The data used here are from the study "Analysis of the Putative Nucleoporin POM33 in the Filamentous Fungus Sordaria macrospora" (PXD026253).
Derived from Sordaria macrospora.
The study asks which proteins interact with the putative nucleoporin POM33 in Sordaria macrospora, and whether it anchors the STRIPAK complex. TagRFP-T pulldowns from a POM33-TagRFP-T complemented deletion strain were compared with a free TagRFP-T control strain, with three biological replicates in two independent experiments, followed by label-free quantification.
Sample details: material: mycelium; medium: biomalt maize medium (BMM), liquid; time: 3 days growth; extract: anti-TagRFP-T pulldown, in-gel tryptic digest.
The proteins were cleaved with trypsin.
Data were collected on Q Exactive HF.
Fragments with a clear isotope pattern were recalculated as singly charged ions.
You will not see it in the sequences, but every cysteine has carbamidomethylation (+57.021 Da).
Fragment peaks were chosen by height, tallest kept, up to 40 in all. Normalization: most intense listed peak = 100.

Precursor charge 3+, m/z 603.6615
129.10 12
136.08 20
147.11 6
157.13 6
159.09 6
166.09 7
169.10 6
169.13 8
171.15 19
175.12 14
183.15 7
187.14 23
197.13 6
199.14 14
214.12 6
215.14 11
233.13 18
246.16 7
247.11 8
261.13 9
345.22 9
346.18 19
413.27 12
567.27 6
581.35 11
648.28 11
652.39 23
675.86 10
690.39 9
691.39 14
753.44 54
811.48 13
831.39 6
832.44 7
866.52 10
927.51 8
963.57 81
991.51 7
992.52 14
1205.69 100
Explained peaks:
ion	m/z
a2	171.15
y1	175.12
internal IT-CO	187.14
internal IT-H2O	197.13
b2	199.14
internal IT	215.14
y4-NH3++	233.13
y2	246.16
internal VM(ox)	247.11
internal M(ox)I	261.13
y3	345.22
b3	346.18
y5	581.35
y6	652.39
y13++	675.86
y7	753.44
y8	866.52
y9	963.57
Call: VVM(ox)ITGDNPLTAVHVAR - 99%
Modified residues: oxidation on M3
Molecular formula: C78H133N23O24S
Precursor error: +0.7 ppm
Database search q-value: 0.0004
Protein match: Uncharacterized protein (SMACR_08401, A0A8S8ZA57)
Residues: 733-749
Species: Sordaria macrospora
Precursor neutral mass: 1807.963 Da